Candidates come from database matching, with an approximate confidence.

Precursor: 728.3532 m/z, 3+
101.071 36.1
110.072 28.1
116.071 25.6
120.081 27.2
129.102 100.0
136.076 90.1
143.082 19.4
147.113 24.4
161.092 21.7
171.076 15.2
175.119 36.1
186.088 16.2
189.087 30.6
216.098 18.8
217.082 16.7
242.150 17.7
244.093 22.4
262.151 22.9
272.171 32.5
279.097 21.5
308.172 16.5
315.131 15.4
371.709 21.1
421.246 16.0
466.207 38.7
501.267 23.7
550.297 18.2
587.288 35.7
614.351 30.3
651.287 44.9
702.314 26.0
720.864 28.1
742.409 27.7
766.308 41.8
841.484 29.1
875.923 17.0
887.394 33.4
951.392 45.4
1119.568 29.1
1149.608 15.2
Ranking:
1. SEKGVIQVYDLGQDGQGM[Oxidation]SR | 99%
PTMs: oxidation on M18; Molecular formula: C90H147N27O34S; Calculated monoisotopic mass: 2182.0324 Da; Precursor error: +2.4 ppm; Explained intensity: 66%; Neutral mass: 2182.038 Da; Order taken from the database: S1-E2, K3-V5, Y9-D10, G12-Q13, G15-Q16, G17-M18
Peak annotations: 101.071 [Q immonium] | 136.076 [Y immonium] | 175.119 [y1] | 186.088 [int GQ] | 189.087 [a2] | 216.098 [int QD-CO] | 217.082 [b2] | 242.150 [int IQ] | 244.093 [int QD] | 262.151 [y2] | 279.097 [int YD] | 371.709 [b7++] | 421.246 [b8++] | 466.207 [y4] | 501.267 [b5] | 587.288 [y6-CH4SO] | 614.351 [b6] | 651.287 [y6] | 702.314 [y7-CH4SO] | 742.409 [b7] | 766.308 [y7] | 841.484 [b8] | 887.394 [y9-CH4SO] | 951.392 [y9] | 1119.568 [b10]

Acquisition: The biological material was derived from Homo sapiens. Conditions of this sample: strain: primary erythroid progenitor (CFU-E) cells; material: whole cell lysate; clinical group: healthy donor; treatment: unstimulated, growth factor deprived; method: label-free LC-MS/MS, Q Exactive. The protease used was trypsin. Fragmentation was done with HCD.